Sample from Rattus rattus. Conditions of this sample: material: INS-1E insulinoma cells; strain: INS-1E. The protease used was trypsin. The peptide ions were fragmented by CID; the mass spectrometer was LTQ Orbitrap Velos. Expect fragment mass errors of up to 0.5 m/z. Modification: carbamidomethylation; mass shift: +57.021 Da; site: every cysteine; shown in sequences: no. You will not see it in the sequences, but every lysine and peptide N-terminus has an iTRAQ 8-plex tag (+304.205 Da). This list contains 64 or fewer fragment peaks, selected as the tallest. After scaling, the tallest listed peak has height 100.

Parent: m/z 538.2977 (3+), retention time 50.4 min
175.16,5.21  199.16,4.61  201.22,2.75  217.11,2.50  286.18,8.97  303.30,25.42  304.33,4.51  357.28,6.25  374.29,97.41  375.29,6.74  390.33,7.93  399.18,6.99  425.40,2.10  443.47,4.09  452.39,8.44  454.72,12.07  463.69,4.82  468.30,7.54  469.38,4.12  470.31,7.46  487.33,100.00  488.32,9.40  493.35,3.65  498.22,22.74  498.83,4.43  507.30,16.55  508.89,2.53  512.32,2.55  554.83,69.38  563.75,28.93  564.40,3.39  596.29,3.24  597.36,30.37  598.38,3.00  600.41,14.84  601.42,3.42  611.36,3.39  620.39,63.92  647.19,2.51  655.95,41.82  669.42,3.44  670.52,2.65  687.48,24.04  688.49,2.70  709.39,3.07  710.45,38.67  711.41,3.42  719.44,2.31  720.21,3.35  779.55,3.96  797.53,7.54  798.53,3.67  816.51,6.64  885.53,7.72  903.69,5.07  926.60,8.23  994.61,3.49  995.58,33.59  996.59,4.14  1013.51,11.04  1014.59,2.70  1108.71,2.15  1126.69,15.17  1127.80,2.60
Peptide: YEISESLLAQR
Match confidence: 0.99
Mods: only the fixed ones
Molecular formula: C64[13C]7H117N18[15N]O23
Share of listed intensity explained: 90%
Cleavages seen: 10 of 10
Protein: Synaptotagmin-like protein 4 (Sytl4, Q8VHQ7)
Location: 431-441
Explained peaks: 175.16 is y1, 286.18 is y2-NH3, 303.30 is y2, 357.28 is y3-NH3, 374.29 is y3, 375.29 is y3 isotope, 452.39 is y8 2+, 454.72 is b5-H2O 2+, 468.30 is b1, 470.31 is y4-NH3, 487.33 is y4, 488.32 is y4 isotope, 498.22 is b6-H2O 2+, 507.30 is b6 2+, 508.89 is y9 2+, 554.83 is b7-H2O 2+, 563.75 is b7 2+, 597.36 is b2, 598.38 is b2 isotope, 600.41 is y5, 601.42 is y5 isotope, 611.36 is b8-H2O 2+, 620.39 is b8 2+, 655.95 is b9 2+, 669.42 is y6-H2O, 687.48 is y6, 688.49 is y6 isotope, 710.45 is b3, 711.41 is b3 isotope, 779.55 is b4-H2O, 797.53 is b4, 816.51 is y7, 885.53 is y8-H2O, 903.69 is y8, 926.60 is b5, 995.58 is b6-H2O, 996.59 is b6-H2O isotope, 1013.51 is b6, 1014.59 is b6 isotope, 1126.69 is b7, 1127.80 is b7 isotope